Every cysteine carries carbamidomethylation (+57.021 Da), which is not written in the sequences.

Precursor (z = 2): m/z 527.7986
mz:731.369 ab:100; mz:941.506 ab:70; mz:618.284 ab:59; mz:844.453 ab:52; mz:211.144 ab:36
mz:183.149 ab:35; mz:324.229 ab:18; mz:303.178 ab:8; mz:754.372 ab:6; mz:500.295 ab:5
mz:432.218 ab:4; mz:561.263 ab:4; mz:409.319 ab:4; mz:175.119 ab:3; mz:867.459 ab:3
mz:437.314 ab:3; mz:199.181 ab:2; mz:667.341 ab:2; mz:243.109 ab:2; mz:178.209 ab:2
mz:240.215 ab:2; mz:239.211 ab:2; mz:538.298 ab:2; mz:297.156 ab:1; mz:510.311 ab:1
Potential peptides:
1. LPILGEEQR (secure, 99%)
Chemical formula: C46H79N13O15
Calculated mass: 1053.5819 Da
Mass error: +0.7 ppm
Cleavages seen: 8 of 8
Ions assigned:
| m/z | ion |
|---|---|
| 175.119 | y1 |
| 303.178 | y2 |
| 432.218 | y3 |
| 561.263 | y4 |
| 618.284 | y5 |
| 731.369 | y6 |
| 844.453 | y7 |
| 941.506 | y8 |
| 211.144 | b2 |
| 324.229 | b3 |
| 437.314 | b4 |
| 183.149 | a2 |
| 409.319 | a4 |

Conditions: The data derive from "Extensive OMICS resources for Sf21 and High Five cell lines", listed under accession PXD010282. The study covers Spodoptera frugiperda and Trichoplusia ni. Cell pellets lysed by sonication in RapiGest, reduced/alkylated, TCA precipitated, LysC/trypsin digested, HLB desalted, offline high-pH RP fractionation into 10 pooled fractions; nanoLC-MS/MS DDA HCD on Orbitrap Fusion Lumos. Conditions of this sample: strain: High Five; material: cells; extract: tryptic peptides, high pH reversed-phase prefractionated; method: MaxQuant Andromeda peak list, HCD FTMS. enzyme=trypsin. Multiply charged fragments may be listed at their singly charged m/z, since the data were charge-deconvoluted.